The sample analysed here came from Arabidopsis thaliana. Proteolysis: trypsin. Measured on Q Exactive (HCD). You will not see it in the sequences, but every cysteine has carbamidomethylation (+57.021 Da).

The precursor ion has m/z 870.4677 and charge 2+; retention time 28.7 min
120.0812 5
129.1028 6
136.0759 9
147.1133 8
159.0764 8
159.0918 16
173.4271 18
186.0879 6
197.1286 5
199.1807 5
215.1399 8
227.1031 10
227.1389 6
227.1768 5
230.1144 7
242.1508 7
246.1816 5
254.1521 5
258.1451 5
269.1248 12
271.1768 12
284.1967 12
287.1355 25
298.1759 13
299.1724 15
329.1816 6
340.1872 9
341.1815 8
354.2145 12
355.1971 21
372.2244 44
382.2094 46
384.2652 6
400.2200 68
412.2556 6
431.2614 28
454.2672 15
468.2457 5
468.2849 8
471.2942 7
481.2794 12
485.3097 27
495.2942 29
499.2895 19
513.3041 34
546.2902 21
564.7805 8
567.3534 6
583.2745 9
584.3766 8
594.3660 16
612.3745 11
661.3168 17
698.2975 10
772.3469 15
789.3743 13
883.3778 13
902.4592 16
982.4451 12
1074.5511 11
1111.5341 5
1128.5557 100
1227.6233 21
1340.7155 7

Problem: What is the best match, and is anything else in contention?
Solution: TGAGLIVPEIQDDGQVK, probability 99%

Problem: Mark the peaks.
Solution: y10 (1128.56) | b5 (400.22) | b5-H2O (382.21) | a5 (372.22) | b6 (513.30) | b6-H2O (495.29) | y4 (431.26) | a6 (485.31) | b4 (287.14) | y5 (546.29) | y11 (1227.62) | y6 (661.32) | b7-H2O (594.37) | y8 (902.46) | internal-GAGL (299.17) | y7-NH3 (772.35) | y7 (789.37) | internal-GLI (284.20) | b4-H2O (269.12) | b7 (612.37) | internal-PEIQDD (698.30) | internal-PE (227.10) | internal-PEIQD (583.27) | internal-PEI (340.19) | a7 (584.38) | b2 (159.08) | y10^2 (564.78) | y1 (147.11) | internal-IQ (242.15) | b3 (230.11) | y12 (1340.72) | y1-H2O (129.10) | internal-GQ (186.09) | internal-LI-CO (199.18) | internal-LI (227.18) | internal-PEIQ (468.25) | y2 (246.18) | y10-NH3 (1111.53) | internal-VP (197.13)

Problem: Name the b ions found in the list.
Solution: b2, b3, b4, b5, b6 and b7.

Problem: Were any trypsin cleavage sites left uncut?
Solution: It has none.